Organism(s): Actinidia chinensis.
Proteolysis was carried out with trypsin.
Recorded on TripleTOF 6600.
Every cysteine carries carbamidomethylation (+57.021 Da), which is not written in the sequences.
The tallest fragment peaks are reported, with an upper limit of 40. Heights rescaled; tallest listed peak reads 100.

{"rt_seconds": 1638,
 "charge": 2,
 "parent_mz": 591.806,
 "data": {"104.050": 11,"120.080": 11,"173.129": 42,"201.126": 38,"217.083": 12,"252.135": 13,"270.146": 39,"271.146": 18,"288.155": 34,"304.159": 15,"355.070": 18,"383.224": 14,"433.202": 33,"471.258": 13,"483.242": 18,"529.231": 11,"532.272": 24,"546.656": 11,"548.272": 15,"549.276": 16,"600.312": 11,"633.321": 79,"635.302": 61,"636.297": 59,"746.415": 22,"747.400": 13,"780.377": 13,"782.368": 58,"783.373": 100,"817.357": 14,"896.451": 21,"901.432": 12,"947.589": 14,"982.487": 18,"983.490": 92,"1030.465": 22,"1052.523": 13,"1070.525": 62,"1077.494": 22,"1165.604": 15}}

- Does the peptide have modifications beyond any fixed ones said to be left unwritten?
  No modifications to list.

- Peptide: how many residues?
  The peptide is 11 residues long.

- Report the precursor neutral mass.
  1181.597 Da [(m/z − 1.00728) × 2].

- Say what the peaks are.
  m/z 120.08: imm. F
m/z 173.13: a2+
m/z 201.13: b2+
m/z 270.15: b3-H2O+
m/z 288.16: b3+
m/z 383.22: b4-H2O+
m/z 548.27: y5+
m/z 635.30: y6+
m/z 782.37: y7+
m/z 982.49: y9+

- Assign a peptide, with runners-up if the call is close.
  LSSLFSGTQDK
Probability: 99%